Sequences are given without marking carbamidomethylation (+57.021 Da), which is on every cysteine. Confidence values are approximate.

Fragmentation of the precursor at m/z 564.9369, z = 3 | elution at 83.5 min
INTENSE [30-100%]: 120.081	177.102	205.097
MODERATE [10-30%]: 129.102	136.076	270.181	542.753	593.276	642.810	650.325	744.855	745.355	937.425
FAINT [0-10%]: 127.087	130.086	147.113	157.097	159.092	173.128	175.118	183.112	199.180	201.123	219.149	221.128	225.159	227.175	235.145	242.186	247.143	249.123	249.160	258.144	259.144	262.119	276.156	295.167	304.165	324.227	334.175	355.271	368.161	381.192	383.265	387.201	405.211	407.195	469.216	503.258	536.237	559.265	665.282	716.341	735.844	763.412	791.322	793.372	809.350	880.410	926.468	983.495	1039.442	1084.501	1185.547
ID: GFGFVTFGSKEEMEK - secure
Error: +1.4 ppm
Cleavages seen: 13 of 14
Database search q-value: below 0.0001
Fragment matches: 147.113 -> y(1) | 276.156 -> y(2) | 407.195 -> y(3) | 536.237 -> y(4) | 665.282 -> y(5) | 793.372 -> y(6) | 880.410 -> y(7) | 937.425 -> y(8) | 469.216 -> y(8) 2+ | 1084.501 -> y(9) | 542.753 -> y(9) 2+ | 1185.547 -> y(10) | 593.276 -> y(10) 2+ | 642.810 -> y(11) 2+ | 716.341 -> y(12) 2+ | 744.855 -> y(13) 2+ | 205.097 -> b(2) | 262.119 -> b(3) | 129.102 -> y(1)-H2O | 130.086 -> y(1)-NH3 | 258.144 -> y(2)-H2O | 735.844 -> y(13)-H2O 2+ | 177.102 -> a(2) | 559.265 -> prec-NH3 3+ | 173.128 -> int. VT-CO | 183.112 -> int. VT-H2O | 201.123 -> int. VT | 219.149 -> int. FV-CO | 221.128 -> int. TF-CO | 247.143 -> int. FV | 249.123 -> int. TF | 304.165 -> int. GFV | 405.211 -> int. GFVT | 120.081 -> immonium F | 745.355 -> y(13) 2+ isotope

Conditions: Sample: Nematostella vectensis. Protein digestion was performed with trypsin. Recorded with HCD fragmentation (instrument: Q Exactive).